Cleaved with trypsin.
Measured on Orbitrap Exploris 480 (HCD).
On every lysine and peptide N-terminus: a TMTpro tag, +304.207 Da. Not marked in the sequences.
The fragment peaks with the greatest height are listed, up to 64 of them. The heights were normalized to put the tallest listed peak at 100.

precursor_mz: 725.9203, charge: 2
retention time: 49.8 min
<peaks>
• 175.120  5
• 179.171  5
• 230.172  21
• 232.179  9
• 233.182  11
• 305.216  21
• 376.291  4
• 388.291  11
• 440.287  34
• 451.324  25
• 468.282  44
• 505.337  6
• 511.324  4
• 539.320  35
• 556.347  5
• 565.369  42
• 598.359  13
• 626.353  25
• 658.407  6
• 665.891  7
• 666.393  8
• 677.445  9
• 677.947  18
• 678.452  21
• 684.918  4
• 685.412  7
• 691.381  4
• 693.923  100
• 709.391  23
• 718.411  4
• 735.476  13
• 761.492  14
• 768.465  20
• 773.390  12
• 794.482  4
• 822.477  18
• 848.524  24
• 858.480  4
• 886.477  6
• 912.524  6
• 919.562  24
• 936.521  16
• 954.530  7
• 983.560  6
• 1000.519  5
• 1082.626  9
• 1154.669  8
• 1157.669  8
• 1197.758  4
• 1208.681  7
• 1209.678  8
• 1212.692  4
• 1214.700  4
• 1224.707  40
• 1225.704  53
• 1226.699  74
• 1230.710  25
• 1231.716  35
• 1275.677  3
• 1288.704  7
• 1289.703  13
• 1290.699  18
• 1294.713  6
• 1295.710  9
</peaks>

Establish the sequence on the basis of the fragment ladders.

The precursor appears at m/z 725.9203 with charge 2+; its neutral mass is 1449.826 Da.

y series, read from the C-terminus, starting from water plus a proton (19.018):
y1 451.324: +432.306 = K(+304.21)
y2 565.369: +114.045 = N
y3 678.452: +113.083 = L/I
y5 912.524: +234.072 = perhaps M(+15.99) + S (order unknown)
y6 983.560: +71.036 = A
Step from the last y ion to MH+: 467.27 = Y with the terminal +304.21

b series, reading in from the N-terminus, initial value a proton (1.007):
b1 468.282: +467.275 = Y with the terminal +304.21
b2 539.320: +71.038 = A
b3 626.353: +87.033 = S
b4 773.390: +147.037 = M(+15.99)
b5 886.477: +113.087 = L/I
b6 1000.519: +114.042 = N
Last b ion to MH+ minus water: 432.30 = K(+304.21)

Peptide: YASM(+15.99)INK | calculated mass: 1449.815 Da. The ladders do not distinguish L from I.

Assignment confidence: confident
What each peak is: 451.324 [y1]; 565.369 [y2]; 678.452 [y3]; 912.524 [y5]; 983.560 [y6]; 468.282 [b1]; 539.320 [b2]; 626.353 [b3]; 773.390 [b4]; 886.477 [b5]; 1000.519 [b6]; 761.492 [y4-CH4SO]; 848.524 [y5-CH4SO]; 919.562 [y6-CH4SO]; 709.391 [b4-CH4SO]; 822.477 [b5-CH4SO]; 936.521 [b6-CH4SO]; 440.287 [a1]; 511.324 [a2]; 598.359 [a3]; 858.480 [a5]; 693.923 [prec-CH4SO 2+]; 305.216 [cleaved tag]